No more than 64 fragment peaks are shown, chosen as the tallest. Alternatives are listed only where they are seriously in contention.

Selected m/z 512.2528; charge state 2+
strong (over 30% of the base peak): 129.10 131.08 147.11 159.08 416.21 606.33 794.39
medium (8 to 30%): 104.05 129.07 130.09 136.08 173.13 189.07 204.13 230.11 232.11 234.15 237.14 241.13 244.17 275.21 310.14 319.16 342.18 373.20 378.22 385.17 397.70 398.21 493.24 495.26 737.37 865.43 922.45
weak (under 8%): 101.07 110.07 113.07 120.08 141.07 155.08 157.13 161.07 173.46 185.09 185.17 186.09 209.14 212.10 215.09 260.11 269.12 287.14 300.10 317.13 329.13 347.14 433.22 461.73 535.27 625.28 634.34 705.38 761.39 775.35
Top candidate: TGAGMLDCKK (prob. 99%)
Formula: C41H74N12O14S2 | Precursor mass error: +2.1 ppm | Share of listed intensity explained: 66% | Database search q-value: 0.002 | From protein: Elongation factor Ts (tsf, Q8R600) | Taxon: Fusobacterium nucleatum | Measured neutral mass: 1022.491 Da
Assignments:
mz,ion
101.07,int. GA-CO
104.05,imm M
129.07,int. GA
129.10,y(1)-H2O
130.09,y(1)-NH3
131.08,a(2)
141.07,b(2)-H2O
147.11,y(1)
159.08,b(2)
161.07,int. GM-CO
186.09,int. GAG
189.07,int. GM
212.10,b(3)-H2O
230.11,b(3)
232.11,int. CK
260.11,int. AGM
269.12,b(4)-H2O
275.21,y(2)
287.14,b(4)
317.13,int. GAGM
347.14,int. DCK
378.22,y(3)
397.70,y(7) 2+
433.22,y(8) 2+
461.73,y(9) 2+
493.24,y(4)
606.33,y(5)
737.37,y(6)
794.39,y(7)
865.43,y(8)
922.45,y(9)

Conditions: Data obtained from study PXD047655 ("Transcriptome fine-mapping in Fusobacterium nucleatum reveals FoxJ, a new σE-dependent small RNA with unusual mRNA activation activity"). The sample under study is from Fusobacterium nucleatum subsp. nucleatum ATCC 23726. Conditions of this sample: strain: ATCC 23726; material: cells; genome: NZ_CP028109.1. Peptides were produced with trypsin as the protease. The instrument was Orbitrap Fusion, and the fragmentation method was HCD.